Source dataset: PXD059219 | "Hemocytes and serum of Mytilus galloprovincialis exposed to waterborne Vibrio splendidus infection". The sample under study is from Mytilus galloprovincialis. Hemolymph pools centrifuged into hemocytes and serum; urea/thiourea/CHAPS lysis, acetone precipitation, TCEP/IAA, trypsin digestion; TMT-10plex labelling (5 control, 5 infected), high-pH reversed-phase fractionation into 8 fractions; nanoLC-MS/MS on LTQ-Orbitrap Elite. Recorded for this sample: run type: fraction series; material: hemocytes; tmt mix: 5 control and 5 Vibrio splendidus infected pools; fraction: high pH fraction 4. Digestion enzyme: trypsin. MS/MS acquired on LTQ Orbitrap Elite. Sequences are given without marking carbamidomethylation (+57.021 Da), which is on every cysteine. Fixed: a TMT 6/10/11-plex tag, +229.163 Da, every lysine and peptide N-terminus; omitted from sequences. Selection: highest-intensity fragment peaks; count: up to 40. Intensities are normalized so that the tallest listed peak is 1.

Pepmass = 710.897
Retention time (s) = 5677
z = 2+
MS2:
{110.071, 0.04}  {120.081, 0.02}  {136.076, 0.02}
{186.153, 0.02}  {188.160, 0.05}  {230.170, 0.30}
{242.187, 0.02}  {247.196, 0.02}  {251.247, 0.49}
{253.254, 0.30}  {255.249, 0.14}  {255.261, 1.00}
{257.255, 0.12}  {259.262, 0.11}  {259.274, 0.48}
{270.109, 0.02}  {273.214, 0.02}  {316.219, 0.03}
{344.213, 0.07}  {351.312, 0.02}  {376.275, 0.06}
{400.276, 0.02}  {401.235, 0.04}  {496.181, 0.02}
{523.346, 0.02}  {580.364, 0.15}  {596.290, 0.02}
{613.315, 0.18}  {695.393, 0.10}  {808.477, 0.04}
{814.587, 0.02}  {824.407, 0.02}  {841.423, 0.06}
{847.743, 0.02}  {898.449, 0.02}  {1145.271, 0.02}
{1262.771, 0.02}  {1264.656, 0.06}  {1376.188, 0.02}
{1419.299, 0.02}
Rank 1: NGPDIN[Deamidated]GFK [0.99]
Mods: deamidation on N6; Elemental formula: C58[13C]8H103N13[15N]2O19; Matched intensity: 27%; Bond coverage: 7 of 8; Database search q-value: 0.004; Neutral mass: 1419.779 Da; Residues whose order the peaks leave open: P3-D4
Labelled peaks:
y1 376.275
y2 523.346
y3 580.364
y4 695.393
y5 808.477
b1 344.213
b2 401.235
b4 613.315
b6 841.423
b7 898.449
b4-NH3 596.290
b6-NH3 824.407
a1 316.219
imm(F) 120.081
intact tag 230.170